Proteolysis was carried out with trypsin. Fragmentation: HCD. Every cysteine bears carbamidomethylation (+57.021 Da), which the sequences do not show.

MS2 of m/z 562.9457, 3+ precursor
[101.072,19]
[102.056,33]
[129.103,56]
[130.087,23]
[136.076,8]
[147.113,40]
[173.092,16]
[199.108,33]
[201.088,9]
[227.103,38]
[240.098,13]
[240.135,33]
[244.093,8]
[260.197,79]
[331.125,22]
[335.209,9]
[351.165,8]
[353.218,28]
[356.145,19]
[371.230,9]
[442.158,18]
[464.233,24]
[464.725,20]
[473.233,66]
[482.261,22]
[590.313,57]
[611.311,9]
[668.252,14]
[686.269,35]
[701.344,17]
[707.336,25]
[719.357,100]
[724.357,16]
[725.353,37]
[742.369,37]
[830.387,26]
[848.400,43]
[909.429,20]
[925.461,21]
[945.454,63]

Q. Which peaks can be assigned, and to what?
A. y1 +K = 147.113 | y2 +I = 260.197 | y5 +SQD = 590.313 | y6 +E = 719.357 | y7 +E = 848.400 | y8 +P = 945.454 | y8^2 = 473.233 | b3 +EKL = 371.230 | b6 +EQN = 742.369 | y1-18 = 129.103 | y1-17 = 130.087 | y6-18 = 701.344 | y7-18 = 830.387 | b2-18 = 240.135 | b3-18 = 353.218 | b4-18 = 482.261 | b5-17 = 611.311 | b6-18 = 724.357 | b6-17 = 725.353 | a1 = 102.056 | int. PE-28 = 199.108 | int. PE = 227.103 | int. QD = 244.093 | int. SQD = 331.125 | int. PEE = 356.145 | imm. Q = 101.072

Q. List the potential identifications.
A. EKLEQNPEESQDIK
Match probability: 99%

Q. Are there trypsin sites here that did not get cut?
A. It contains 1, located after K2.

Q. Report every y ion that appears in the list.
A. y1, y2, y5, y6, y7 and y8.

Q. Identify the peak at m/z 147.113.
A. m/z 147.113 corresponds to y1, i.e. the last residue (K), charge 1+.

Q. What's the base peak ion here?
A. The peak at m/z 719.357 is assigned to y6, which represents the last 6 residues (ESQDIK), charge 1+.